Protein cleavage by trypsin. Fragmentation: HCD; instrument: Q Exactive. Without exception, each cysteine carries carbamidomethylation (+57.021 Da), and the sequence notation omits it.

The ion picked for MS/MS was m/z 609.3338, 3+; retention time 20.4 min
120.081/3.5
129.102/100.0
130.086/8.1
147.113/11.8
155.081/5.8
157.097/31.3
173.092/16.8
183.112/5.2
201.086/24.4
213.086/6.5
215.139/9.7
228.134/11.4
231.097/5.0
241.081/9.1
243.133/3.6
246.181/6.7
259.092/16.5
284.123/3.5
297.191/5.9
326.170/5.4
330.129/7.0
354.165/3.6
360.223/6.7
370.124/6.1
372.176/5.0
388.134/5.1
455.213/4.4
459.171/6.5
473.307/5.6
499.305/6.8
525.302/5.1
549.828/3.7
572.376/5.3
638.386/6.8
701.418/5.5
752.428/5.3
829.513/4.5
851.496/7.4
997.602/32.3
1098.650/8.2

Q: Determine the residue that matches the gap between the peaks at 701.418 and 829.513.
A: A gap of 128.095 fits lysine (K), residue mass 128.095.

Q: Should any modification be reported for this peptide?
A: No, nothing to report.

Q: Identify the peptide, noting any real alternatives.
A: GVAEEELTPAKEVLNVK
Probability: 99%

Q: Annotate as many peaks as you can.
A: 129.102 a2, 130.086 y1-NH3, 147.113 y1, 157.097 b2, 173.092 int AE-CO, 201.086 int AE, 215.139 int LT, 228.134 b3, 231.097 int EE-CO, 241.081 int EE-H2O, 243.133 int EL, 246.181 y2, 259.092 int EE, 297.191 int PAK, 330.129 int AEE, 354.165 int EEL-H2O, 360.223 y3, 370.124 int EEE-H2O, 372.176 int EEL, 388.134 int EEE, 459.171 int AEEE, 473.307 y4, 499.305 y9++, 525.302 int PAKEV, 549.828 y10++, 572.376 y5, 638.386 int PAKEVL, 701.418 y6, 829.513 y7, 997.602 y9, 1098.650 y10

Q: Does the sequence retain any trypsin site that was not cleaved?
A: 1; cleavage was missed after K11.

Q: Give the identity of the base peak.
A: m/z: 129.102 | Ion: a2 | Description: the first 2 residues (GV), charge 1+, minus CO

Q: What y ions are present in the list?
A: y1, y2, y3, y4, y5, y6, y7, y9 and y10.